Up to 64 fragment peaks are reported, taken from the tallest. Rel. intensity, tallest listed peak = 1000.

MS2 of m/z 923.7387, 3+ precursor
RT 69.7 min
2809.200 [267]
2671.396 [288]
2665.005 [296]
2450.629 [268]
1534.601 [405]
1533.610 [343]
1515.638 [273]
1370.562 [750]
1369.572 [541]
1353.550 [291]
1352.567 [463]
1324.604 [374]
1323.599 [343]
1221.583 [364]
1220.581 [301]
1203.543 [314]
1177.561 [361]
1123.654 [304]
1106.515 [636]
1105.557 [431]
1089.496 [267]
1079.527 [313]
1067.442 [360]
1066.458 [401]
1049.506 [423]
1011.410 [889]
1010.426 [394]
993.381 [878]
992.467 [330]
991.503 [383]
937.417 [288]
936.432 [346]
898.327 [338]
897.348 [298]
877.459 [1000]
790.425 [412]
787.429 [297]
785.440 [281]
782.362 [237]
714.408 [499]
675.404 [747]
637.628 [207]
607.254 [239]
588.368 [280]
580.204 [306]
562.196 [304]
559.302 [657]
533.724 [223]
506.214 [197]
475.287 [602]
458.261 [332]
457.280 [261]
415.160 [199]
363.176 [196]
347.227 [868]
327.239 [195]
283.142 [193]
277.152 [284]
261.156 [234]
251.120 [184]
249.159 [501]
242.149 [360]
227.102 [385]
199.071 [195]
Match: ESFSM[+15.9949]AN[+0.9840]NIILYC[+45.9877]DNNSDSLQSLK
How sure: weak
Could also be: ESFSM[+15.9949]ANN[+0.9840]IILYC[+45.9877]DNNSDSLQSLK [very weak]
The site of the modification is ambiguous.
Source protein: mitogen-activated protein kinase kinase kinase (MAP3K5, A0A8C0M897) | Residues: 165-188 | Taxon: Canis lupus
Explained peaks (best match): b2-H2O = 199.071, internal LQ = 242.149, internal LY-CO = 249.159, internal LY = 277.152, y3 = 347.227, y4-H2O = 457.280, y4-NH3 = 458.261, y4 = 475.287, b5-H2O = 580.204, y5 = 588.368, y6 = 675.404, y7 = 790.425, y8 = 877.459, b8 = 898.327, y16^2 = 936.432, y9 = 991.503, b9-H2O = 993.381, b9 = 1011.410, y10 = 1105.557, y21^2 = 1203.543, y11 = 1220.581, y11 iso1 = 1221.583, y12-NH3 = 1352.567, y12 = 1369.572, y13-NH3 = 1515.638

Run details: The sample is from Canis lupus familiaris. Conditions of this sample: strain: MDCK; material: cells; genotype: FLAG-tagged ASK1 stable expression with tetracycline-inducible Scrib shRNA; extract: biotin switch, anti-FLAG immunoprecipitation of ASK1, trypsin digest. Cleavage enzyme: trypsin. The instrument in this experiment was Q Exactive.